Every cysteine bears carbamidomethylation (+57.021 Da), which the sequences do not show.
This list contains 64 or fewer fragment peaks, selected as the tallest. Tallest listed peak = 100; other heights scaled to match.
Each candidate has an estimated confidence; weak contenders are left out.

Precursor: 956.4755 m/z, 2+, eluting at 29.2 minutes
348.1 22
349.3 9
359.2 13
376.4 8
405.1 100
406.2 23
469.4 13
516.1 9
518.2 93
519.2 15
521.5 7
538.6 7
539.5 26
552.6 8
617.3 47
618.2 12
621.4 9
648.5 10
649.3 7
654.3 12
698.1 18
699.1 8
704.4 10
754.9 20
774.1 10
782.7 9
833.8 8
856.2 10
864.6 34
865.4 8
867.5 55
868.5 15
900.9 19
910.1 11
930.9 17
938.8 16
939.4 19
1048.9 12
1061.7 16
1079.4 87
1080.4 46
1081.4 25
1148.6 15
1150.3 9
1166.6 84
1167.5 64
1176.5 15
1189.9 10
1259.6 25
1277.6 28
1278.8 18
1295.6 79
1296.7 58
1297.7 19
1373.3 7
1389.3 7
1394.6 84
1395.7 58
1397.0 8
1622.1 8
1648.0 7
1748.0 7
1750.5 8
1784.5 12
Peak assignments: b3 348.1, y3-NH3 359.2, y3 376.4, b4 405.1, b4 M+1 406.2, b5 518.2, b5 M+1 519.2, y4-H2O 521.5, b6 617.3, b6 M+1 618.2, y11^2+ 648.5, y5 654.3, y12^2+ 698.1, y14-H2O^2+ 774.1, y15^2+ 864.6, y7 867.5, y7 M+1 868.5, y9 1079.4, y9 M+1 1080.4, y10 1166.6, y10 M+1 1167.5, y11-H2O 1277.6, y11-H2O M+1 1278.8, y11 1295.6, y11 M+1 1296.7, y12 1394.6, y12 M+1 1395.7
Call: (+42.01)-AAYGIVESPDNVDYKTK
How sure: confident
Other contenders: none
Modified residues: acetylation on the N-terminus
Formula: C85H130N20O30
Calculated monoisotopic mass: 1910.9262 Da
Mass error: +5.4 ppm
Matched intensity: 71%
Bond coverage: 10 of 16
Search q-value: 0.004
Source protein: Elongation initiation factor 2 alpha subunit, putative (Tb03.27C5.290, Q57ZM2)
Position in protein: 2-18
Precursor neutral mass: 1910.936 Da

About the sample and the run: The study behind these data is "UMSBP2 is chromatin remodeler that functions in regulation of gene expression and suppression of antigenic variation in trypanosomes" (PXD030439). The sample was sourced from Trypanosoma brucei. Experimental condition: material: cell lysate; treatment: affinity pull-down with TbUMSBP2 bait; extract: high-salt eluate, SDS-PAGE gel band, tryptic digest. Cleavage enzyme: trypsin. The fragmentation method was CID, and the measurements were made on LTQ Orbitrap. Fragment tolerance: 0.5 m/z.